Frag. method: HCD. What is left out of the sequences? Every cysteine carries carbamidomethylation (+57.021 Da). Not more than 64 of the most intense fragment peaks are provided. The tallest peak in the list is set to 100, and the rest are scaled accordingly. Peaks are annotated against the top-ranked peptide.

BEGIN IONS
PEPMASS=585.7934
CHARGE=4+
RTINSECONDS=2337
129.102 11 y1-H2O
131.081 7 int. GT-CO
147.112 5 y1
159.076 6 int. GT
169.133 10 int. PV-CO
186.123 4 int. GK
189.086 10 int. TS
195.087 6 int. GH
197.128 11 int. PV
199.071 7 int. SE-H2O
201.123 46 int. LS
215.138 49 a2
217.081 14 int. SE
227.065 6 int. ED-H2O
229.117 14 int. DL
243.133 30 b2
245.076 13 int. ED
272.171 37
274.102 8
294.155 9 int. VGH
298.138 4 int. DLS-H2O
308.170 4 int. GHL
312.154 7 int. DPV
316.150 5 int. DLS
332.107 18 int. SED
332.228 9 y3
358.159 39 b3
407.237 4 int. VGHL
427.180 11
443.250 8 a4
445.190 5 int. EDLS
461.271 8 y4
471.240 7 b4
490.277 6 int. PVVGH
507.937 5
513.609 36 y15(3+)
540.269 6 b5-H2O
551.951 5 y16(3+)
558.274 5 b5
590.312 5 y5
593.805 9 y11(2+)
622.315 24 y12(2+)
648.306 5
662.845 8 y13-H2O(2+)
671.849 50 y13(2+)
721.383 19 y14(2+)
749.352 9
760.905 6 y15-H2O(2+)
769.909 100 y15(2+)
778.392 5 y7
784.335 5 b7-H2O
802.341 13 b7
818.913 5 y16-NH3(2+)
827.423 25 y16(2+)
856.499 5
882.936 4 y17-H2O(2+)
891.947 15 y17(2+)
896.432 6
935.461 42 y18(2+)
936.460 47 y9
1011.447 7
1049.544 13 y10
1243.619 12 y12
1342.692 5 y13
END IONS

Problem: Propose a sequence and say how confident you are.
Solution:
1. LEDLSEDPVVGHLGTSTEEGKK - 0.99

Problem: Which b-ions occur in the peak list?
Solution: b2, b3, b4, b5 and b7.

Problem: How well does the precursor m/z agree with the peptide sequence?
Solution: The calculated value is m/z 585.7946, and the resulting error is -2.0 ppm.

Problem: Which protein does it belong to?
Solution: tRNA (guanine-N(7)-)-methyltransferase (METTL1, Q9UBP6), residues 222 to 243.